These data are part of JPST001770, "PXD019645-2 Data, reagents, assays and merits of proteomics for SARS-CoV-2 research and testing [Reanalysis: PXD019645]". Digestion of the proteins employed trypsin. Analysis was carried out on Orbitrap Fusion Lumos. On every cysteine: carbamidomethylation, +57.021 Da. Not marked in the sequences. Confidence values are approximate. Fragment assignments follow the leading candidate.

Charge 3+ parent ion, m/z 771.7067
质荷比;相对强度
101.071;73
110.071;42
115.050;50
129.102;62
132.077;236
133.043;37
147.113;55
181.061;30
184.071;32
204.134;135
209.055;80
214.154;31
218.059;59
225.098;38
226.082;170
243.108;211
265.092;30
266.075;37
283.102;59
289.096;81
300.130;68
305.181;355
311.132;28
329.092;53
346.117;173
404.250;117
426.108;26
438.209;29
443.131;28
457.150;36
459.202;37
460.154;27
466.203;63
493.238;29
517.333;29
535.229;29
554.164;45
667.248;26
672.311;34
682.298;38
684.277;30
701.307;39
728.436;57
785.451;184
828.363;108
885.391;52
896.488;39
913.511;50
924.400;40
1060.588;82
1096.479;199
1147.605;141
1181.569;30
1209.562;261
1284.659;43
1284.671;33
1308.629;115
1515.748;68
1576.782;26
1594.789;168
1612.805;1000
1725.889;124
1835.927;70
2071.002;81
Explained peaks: 1612.81 -> y16; 305.18 -> y3; 243.11 -> b2; 785.45 -> y8; 346.12 -> internal QGC; 226.08 -> b2-17; 1594.79 -> y16-18; 1147.61 -> y11; 204.13 -> y2; 1725.89 -> y17; 404.25 -> y4; 2071.00 -> y20; 289.10 -> internal CQ; 101.07 -> imm Q; 1835.93 -> y18-18; 300.13 -> b3; 1515.75 -> y15; 466.20 -> internal PGSSH; 129.10 -> y1-18; 283.10 -> b3-17; 218.06 -> internal GC; 728.44 -> y7; 147.11 -> y1; 913.51 -> y9; 110.07 -> imm H; 924.40 -> b9-18; 701.31 -> b6; 896.49 -> y9-17; 225.10 -> b2-18; 133.04 -> imm C(cam); 459.20 -> internal GCQL; 1284.67 -> y12; 684.28 -> b6-17; 517.33 -> y5; 443.13 -> b4-17
Peptide call: NQGCQLPGSSHSFQGPNLVTGK 0.99
Molecular formula: C97H153N31O33S | Monoisotopic mass: 2312.0968 Da | Share of listed intensity explained: 69% | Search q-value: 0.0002 | Stretches of unproven order: N1-Q2, C4-Q5, G8-S10, S12-F13, P16-N17